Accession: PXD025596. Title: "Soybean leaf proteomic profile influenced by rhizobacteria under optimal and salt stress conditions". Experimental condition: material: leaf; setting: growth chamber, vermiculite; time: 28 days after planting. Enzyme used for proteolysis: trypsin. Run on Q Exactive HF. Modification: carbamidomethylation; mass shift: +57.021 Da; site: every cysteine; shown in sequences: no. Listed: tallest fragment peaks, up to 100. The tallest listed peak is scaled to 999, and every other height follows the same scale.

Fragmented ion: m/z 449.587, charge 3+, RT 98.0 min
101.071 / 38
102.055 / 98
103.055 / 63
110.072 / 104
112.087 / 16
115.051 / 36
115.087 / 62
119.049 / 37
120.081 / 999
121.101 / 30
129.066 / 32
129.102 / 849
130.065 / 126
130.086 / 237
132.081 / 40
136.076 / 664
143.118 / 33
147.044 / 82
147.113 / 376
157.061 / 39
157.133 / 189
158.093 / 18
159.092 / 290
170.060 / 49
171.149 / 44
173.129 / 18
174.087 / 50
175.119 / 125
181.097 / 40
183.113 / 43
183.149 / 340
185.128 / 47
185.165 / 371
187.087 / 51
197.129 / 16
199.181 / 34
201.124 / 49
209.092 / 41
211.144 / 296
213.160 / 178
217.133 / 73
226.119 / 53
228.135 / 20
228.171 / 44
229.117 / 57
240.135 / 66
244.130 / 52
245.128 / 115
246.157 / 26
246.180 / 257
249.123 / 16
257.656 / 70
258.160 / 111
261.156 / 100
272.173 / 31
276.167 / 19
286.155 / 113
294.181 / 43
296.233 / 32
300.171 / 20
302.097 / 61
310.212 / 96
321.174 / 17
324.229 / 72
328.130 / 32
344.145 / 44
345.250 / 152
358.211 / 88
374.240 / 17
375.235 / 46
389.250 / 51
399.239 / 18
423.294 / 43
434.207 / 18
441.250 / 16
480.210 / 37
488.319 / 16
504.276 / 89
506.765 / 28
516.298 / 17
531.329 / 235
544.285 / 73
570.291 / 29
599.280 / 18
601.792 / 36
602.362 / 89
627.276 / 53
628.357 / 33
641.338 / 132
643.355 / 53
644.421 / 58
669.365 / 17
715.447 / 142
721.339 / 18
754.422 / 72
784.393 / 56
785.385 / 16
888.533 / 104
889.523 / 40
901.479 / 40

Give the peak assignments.
102.055 [immonium E], 120.081 [immonium F], 129.102 [y_1-18], 130.086 [y_1-17], 147.113 [y_1], 159.092 [immonium W], 173.129 [y_3^2], 174.087 [a_2], 228.171 [y_2-18], 246.180 [y_2], 257.656 [y_4-17^2], 345.250 [y_3], 358.211 [internal PFL], 399.239 [internal LWV], 531.329 [y_4], 644.421 [y_5], 888.533 [y_7]

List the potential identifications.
{"NSEKPFLWVVK": 0.99}

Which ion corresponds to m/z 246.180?
The peak at m/z 246.180 is y_2: the last 2 residues (VK), charge 1+.

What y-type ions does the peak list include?
y1, y2, y3, y4, y5 and y7.

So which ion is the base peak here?
Assignment for m/z 120.081: immonium F, i.e. the immonium ion of phenylalanine.

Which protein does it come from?
Glycosyltransferase (LOC100778995, I1LEK0), residues 366 to 376.